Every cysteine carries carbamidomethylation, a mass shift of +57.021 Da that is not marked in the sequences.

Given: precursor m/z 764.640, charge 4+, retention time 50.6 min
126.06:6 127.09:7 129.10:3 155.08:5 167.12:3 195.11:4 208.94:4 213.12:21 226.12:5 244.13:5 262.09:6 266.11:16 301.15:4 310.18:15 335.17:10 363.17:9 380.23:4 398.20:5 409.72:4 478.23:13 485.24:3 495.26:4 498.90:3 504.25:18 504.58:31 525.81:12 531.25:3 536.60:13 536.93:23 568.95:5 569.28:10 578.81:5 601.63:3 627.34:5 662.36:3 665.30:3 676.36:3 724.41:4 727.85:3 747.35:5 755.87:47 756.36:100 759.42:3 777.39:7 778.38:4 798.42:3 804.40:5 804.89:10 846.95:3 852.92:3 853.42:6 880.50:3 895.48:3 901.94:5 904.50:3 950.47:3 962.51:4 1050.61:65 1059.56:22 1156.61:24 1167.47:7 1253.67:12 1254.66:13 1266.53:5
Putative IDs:
1. GRPQGPPQQ(+0.98)GGHQQGPPPPPPGKPQGPPPQG - 30%
2. GRPQGPPQQGGHQ(+0.98)QGPPPPPPGKPQGPPPQG - 25%
3. GRPQGPPQQGGHQQ(+0.98)GPPPPPPGKPQGPPPQG - 20%
4. GRPQ(+0.98)GPPQQGGHQQGPPPPPPGKPQGPPPQG - 10%
Peaks accounted for (first sequence):
* 127.09 = int GP-CO
* 155.08 = int GP
* 167.12 = int PP-CO
* 195.11 = int PP
* 226.12 = int PQ
* 301.15 = y3
* 380.23 = int PPGK
* 398.20 = y4
* 409.72 = b8++
* 478.23 = y5-NH3
* 495.26 = y5
* 504.58 = b15+++
* 536.93 = b16+++
* 569.28 = b17+++
* 578.81 = y12++
* 601.63 = b18+++
* 627.34 = y13++
* 727.85 = b14++
* 747.35 = b15-H2O++
* 756.36 = b15++
* 777.39 = y8
* 804.89 = b16++
* 853.42 = b17++
* 901.94 = b18++
* 950.47 = b19++
* 962.51 = y10
* 1059.56 = y11
* 1156.61 = y12
* 1253.67 = y13
* 1254.66 = y13 iso1

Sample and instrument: The sample analysed here came from Homo sapiens. The sample: material: stimulated saliva; extract: LysC and trypsin digest; method: nano-LC C18 reversed phase, Q Exactive HF, top12 DDA HCD. MS2 fragmentation method: HCD.